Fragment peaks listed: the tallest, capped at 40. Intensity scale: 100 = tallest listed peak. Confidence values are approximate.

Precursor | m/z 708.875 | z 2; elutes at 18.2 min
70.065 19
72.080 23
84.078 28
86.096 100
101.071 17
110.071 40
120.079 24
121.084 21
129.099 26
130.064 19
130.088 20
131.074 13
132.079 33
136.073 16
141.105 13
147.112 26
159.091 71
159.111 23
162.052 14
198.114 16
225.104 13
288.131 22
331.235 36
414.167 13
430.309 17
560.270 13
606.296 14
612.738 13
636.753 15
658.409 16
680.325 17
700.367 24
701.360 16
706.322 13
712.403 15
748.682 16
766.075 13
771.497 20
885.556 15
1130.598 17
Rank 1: WTDENIDLVALK (very high)
Molecular formula: C64H101N15O21
Share of listed intensity explained: 43%
Backbone bonds with an ion: 7 of 11
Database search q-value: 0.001
Neutral mass: 1415.735 Da
Residues the ladder does not order: W1-T2, D3-E4, D7-L8, A10-L11
Labelled peaks:
70.065 19 none
72.080 23 imm. V
84.078 28 none
86.096 100 imm. L/I
101.071 17 none
110.071 40 none
120.079 24 none
121.084 21 none
129.099 26 none
130.064 19 none
130.088 20 y1-NH3+
131.074 13 none
132.079 33 none
136.073 16 none
141.105 13 none
147.112 26 y1+
159.091 71 imm. W
159.111 23 none
162.052 14 none
198.114 16 none
225.104 13 none
288.131 22 b2+
331.235 36 y3+
414.167 13 none
430.309 17 y4+
560.270 13 none
606.296 14 none
612.738 13 none
636.753 15 none
658.409 16 y6+
680.325 17 none
700.367 24 prec-NH3++
701.360 16 none
706.322 13 none
712.403 15 none
748.682 16 none
766.075 13 none
771.497 20 y7+
885.556 15 y8+
1130.598 17 none

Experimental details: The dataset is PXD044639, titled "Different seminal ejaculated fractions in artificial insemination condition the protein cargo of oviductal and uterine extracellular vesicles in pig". The analysed material came from Sus scrofa domesticus. Recorded for this sample: strain: Large White x Landrace crossbred sows; time: day 6 after onset of estrus or insemination; method: Agilent 6550 Q-TOF, reversed-phase C18, positive ESI, auto MS/MS. Proteolysis: trypsin. The fragments were produced by CID.